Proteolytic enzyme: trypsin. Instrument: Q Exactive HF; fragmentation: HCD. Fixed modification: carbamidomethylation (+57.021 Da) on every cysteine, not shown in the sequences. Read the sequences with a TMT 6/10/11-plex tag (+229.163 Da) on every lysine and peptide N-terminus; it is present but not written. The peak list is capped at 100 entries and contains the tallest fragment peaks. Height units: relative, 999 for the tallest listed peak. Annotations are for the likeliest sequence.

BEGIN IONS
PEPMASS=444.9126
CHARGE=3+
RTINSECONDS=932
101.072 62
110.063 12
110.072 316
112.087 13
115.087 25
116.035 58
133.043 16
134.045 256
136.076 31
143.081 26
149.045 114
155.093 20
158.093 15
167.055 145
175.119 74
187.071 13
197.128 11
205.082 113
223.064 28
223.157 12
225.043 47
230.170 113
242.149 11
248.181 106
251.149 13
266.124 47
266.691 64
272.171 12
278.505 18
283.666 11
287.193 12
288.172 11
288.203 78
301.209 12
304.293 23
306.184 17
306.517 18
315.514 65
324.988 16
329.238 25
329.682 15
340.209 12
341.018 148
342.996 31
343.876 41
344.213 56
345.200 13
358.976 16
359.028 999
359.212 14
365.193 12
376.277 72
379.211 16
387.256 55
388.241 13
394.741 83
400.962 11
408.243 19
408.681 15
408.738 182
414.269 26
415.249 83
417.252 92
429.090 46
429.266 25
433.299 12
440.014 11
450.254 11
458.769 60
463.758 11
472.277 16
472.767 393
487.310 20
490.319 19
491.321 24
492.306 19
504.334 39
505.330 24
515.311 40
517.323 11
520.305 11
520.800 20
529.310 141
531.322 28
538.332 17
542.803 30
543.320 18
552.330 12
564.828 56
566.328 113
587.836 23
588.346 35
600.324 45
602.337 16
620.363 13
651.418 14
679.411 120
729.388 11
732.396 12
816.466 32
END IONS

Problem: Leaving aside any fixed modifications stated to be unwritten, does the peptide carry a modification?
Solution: None to report.

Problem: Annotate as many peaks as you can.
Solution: 134.045 y1; 205.082 y2; 301.209 b1; 429.266 b2; 566.328 b3; 283.666 b3++; 679.411 b4; 340.209 b4++; 816.466 b5; 408.738 b5++; 472.767 b6++; 529.310 b7++; 564.828 b8++; 116.035 y1-H2O; 187.071 y2-H2O; 463.758 b6-H2O++; 520.305 b7-H2O++; 520.800 b7-NH3++; 538.332 a3; 651.418 a4; 379.211 int. QHL; 101.072 Imm-Q; 110.072 Imm-H; 230.170 intact tag

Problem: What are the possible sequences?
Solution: AQHLHQLAAD
Probability correct: 99%